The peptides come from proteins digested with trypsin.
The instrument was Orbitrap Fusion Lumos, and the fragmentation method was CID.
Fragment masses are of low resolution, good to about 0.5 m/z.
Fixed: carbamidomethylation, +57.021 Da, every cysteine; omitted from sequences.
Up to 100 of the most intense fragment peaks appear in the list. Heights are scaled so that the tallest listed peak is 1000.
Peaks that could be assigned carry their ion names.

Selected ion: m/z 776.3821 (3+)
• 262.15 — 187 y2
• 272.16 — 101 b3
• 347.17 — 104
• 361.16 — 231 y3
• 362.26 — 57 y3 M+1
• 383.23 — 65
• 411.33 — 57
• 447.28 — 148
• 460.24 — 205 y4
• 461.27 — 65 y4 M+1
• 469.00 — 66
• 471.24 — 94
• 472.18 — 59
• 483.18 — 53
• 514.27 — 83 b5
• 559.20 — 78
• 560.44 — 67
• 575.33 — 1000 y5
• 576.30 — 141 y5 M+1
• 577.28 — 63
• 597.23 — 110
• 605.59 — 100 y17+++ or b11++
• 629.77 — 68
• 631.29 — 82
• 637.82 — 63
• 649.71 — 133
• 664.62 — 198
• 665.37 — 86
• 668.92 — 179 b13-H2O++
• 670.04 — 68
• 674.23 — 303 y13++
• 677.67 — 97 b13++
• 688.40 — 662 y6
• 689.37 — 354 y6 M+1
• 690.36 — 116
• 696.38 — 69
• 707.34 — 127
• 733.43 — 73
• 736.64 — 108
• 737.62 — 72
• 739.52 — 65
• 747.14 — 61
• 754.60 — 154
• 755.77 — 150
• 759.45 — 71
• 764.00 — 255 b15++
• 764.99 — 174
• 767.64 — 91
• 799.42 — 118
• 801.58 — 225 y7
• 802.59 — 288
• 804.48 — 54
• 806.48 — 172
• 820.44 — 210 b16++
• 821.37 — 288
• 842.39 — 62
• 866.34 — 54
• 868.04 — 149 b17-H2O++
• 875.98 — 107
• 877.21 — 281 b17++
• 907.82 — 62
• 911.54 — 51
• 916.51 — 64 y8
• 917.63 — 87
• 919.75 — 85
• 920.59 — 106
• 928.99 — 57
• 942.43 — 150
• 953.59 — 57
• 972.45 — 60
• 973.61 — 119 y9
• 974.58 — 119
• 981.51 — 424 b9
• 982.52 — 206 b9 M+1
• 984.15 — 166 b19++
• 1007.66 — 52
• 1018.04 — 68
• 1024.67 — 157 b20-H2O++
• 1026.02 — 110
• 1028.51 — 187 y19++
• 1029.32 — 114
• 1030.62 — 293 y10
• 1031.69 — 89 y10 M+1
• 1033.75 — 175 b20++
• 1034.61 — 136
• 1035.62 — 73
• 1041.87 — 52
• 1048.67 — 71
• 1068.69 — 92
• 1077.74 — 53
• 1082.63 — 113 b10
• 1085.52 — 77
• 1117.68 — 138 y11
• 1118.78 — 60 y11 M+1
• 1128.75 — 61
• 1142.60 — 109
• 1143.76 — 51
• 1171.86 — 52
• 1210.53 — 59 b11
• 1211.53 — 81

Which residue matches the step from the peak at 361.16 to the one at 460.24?
The gap is 99.08, which matches valine (V), residue mass 99.07.

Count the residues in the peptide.
Its length is 22 residues.

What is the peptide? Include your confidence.
DGVLESHGWTQSGGDLLDVVSR
ID confidence: 0.99

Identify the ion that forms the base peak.
What appears at m/z 575.33 is y5, namely the last 5 residues (DVVSR), charge 1+.

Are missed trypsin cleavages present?
It has none.